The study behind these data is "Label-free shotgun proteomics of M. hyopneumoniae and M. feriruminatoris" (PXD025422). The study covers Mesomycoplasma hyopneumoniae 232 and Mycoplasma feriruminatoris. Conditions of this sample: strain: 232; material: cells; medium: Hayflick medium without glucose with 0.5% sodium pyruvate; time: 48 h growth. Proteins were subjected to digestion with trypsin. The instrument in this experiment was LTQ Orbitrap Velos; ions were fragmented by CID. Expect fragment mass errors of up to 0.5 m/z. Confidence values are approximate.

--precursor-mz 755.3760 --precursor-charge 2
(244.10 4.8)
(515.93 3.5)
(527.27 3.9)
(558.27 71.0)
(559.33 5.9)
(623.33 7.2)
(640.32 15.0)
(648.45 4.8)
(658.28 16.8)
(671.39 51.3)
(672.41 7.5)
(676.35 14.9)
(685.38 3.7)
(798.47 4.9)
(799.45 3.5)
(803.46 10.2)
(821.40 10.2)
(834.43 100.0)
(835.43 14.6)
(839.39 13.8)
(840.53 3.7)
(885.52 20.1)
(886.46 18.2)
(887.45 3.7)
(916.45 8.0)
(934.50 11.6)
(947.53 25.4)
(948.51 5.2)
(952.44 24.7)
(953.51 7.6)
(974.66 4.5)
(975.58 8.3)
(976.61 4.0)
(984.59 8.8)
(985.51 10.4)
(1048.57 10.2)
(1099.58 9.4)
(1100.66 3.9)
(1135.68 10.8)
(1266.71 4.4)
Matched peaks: b2 = 244.10, y9-H2O^2+ = 515.93, y5 = 558.27, y5 isotope = 559.33, b6-H2O = 658.28, y6 = 671.39, y6 isotope = 672.41, b6 = 676.35, b7-H2O = 821.40, y7 = 834.43, y7 isotope = 835.43, b7 = 839.39, b7 isotope = 840.53, b8-H2O = 934.50, y8 = 947.53, y8 isotope = 948.51, b8 = 952.44, b8 isotope = 953.51, y9 = 1048.57, y10 = 1135.68, y11 = 1266.71
Assignment: GWMSTLYLPNEAK
ID confidence: 0.99
Other possibilities: nothing close
Precursor error: +2.7 ppm
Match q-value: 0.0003
Protein: P146 adhesin like-protein, p97 paralog (p146, Q5ZZM3)
Position in protein: 885-897
Organism: Mesomycoplasma hyopneumoniae
Observed mass: 1508.737 Da